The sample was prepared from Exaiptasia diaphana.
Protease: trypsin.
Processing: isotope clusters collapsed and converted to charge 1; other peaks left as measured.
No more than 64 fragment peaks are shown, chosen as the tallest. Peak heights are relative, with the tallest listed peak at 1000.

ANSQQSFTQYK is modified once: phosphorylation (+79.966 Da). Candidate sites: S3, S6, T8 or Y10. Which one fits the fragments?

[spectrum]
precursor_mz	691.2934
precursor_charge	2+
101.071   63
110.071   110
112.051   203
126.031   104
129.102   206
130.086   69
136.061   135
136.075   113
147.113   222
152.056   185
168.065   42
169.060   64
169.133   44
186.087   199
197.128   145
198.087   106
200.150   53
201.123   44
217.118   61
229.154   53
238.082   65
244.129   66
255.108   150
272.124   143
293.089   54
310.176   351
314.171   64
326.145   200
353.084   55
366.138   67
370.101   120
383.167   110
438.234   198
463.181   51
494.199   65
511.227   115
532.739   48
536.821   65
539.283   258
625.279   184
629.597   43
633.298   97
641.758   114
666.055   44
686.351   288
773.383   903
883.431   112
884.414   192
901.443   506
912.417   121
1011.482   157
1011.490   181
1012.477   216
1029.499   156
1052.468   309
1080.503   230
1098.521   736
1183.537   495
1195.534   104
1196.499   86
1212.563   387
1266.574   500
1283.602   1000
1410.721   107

Site: S3. Peptide: ANS(+79.97)QQSFTQYK. S3 fits y6 at 773.383, y7 at 901.443 and y8 at 1029.499; the alternative, S6, fails to. y5 at 686.351, y6 at 773.383 and y7 at 901.443 can be explained by S3 but not by T8. Placement on S3 fits y2 at 310.176, y6 at 773.383 and y7 at 901.443; placement on Y10 does not.

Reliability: 0.99
Peak annotations:
mz,ion
147.113,y1
310.176,y2
438.234,y3
539.283,y4
686.351,y5
773.383,y6
901.443,y7
1029.499,y8
1196.499,y9
186.087,b2
353.084,b3
129.102,y1-H2O
130.086,y1-NH3
883.431,y7-H2O
884.414,y7-NH3
1011.490,y8-H2O
1012.477,y8-NH3
1098.521,y9-H3PO4
1212.563,y10-H3PO4
169.060,b2-NH3
255.108,b3-H3PO4
383.167,b4-H3PO4
511.227,b5-H3PO4
101.071,Q immonium
136.075,Y immonium